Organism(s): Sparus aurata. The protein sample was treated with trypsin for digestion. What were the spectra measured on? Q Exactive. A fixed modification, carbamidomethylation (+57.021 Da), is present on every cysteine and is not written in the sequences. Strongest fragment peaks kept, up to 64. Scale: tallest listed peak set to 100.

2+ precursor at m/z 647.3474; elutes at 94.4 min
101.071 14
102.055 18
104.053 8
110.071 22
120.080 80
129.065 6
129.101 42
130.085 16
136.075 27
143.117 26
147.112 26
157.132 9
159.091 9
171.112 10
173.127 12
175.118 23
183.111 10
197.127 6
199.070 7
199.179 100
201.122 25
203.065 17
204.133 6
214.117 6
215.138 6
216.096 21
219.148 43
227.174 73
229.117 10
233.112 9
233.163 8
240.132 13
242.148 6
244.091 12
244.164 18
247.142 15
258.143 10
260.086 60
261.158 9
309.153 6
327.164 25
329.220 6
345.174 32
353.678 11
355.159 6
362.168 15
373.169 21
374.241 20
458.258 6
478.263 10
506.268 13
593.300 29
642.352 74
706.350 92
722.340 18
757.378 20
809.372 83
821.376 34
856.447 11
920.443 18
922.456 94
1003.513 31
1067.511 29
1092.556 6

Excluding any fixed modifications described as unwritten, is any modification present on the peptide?
Yes, it carries oxidation on M8.

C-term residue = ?
Arginine, symbol R.

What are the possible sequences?
IIFVDPSM[+15.9949]TVR
Probability correct: 0.98

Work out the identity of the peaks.
immonium M (104.053), immonium F (120.080), y1+ (175.118), a2+ (199.179), b2+ (227.174), y6++ (353.678), int(FVD) (362.168), b3+ (374.241), y6-CH4SO+ (642.352), y6+ (706.350), y7-CH4SO+ (757.378), y7+ (821.376), y8-CH4SO+ (856.447), y8+ (920.443), y9-CH4SO+ (1003.513), y9+ (1067.511)